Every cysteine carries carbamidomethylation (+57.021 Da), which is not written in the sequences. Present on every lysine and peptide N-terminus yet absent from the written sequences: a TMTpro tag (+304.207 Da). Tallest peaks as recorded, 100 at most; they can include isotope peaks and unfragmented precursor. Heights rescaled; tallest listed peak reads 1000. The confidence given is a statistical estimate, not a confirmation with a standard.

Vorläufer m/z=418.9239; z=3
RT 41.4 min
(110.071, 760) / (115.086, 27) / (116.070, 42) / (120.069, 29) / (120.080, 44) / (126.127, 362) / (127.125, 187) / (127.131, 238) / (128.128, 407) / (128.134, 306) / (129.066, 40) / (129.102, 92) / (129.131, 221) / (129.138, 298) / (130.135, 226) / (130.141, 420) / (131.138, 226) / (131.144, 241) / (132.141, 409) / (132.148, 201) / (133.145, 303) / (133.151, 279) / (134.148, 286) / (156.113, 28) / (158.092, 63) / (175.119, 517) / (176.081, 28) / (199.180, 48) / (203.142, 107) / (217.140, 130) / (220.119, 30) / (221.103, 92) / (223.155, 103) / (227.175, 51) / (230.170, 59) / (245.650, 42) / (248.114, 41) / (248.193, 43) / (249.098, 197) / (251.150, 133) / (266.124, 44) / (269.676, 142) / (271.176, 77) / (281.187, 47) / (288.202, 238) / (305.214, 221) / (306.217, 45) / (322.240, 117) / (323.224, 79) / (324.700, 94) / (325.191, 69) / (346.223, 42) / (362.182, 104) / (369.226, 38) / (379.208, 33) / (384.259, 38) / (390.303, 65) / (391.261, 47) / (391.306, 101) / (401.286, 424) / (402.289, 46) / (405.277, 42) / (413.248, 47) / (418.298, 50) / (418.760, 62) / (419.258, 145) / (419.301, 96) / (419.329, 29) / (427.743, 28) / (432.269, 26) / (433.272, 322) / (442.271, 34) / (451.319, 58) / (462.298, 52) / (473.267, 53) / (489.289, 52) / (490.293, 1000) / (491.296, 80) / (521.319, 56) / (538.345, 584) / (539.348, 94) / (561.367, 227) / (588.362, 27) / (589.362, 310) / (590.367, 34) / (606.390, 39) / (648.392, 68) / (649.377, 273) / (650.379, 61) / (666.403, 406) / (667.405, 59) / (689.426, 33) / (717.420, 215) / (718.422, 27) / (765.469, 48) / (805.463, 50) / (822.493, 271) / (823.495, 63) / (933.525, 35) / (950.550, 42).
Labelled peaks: 175.119 (y(1)), 288.202 (y(2)), 401.286 (y(3)), 538.345 (y(4)), 269.676 (y(4)^2), 666.403 (y(5)), 765.469 (y(6)), 822.493 (y(7)), 433.272 (b(1)), 490.293 (b(2)), 589.362 (b(3)), 717.420 (b(4)), 427.743 (b(5)^2), 158.092 (y(1)-NH3), 271.176 (y(2)-NH3), 384.259 (y(3)-NH3), 521.319 (y(4)-NH3), 649.377 (y(5)-NH3), 325.191 (y(5)-NH3^2), 805.463 (y(7)-NH3), 473.267 (b(2)-NH3), 405.277 (a(1)), 462.298 (a(2)), 561.367 (a(3)), 689.426 (a(4)), 413.248 (prec-NH3^3), 199.180 (int(LL-CO)), 223.155 (int(HL-CO)), 227.175 (int(LL)), 251.150 (int(HL)), 266.124 (int(QH)), 379.208 (int(QHL)), 110.071 (imm. H), 305.214 (whole tag), 126.127 (reporter), 127.125 (reporter), 127.131 (reporter), 128.128 (reporter), 128.134 (reporter), 129.131 (reporter), 129.138 (reporter), 130.135 (reporter), 130.141 (reporter), 131.138 (reporter), 131.144 (reporter), 132.141 (reporter), 132.148 (reporter), 133.145 (reporter), 133.151 (reporter), 134.148 (reporter), 306.217 (whole tag isotope), 402.289 (y(3) isotope), 491.296 (b(2) isotope), 539.348 (y(4) isotope), 590.367 (b(3) isotope), 650.379 (y(5)-NH3 isotope), 667.405 (y(5) isotope), 718.422 (b(4) isotope), 823.495 (y(7) isotope)
First choice: QGVQHLLR
Chance of being right: 99%
Mods: only the fixed ones | Calculated monoisotopic mass: 1253.7529 Da | From protein: Unconventional myosin-If (MYO1F, O00160) | Location: 651-658 | Precursor neutral mass: 1253.750 Da

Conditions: Organism of origin: Homo sapiens. The digestion used trypsin. Data were collected with HCD fragmentation on Orbitrap Exploris 480.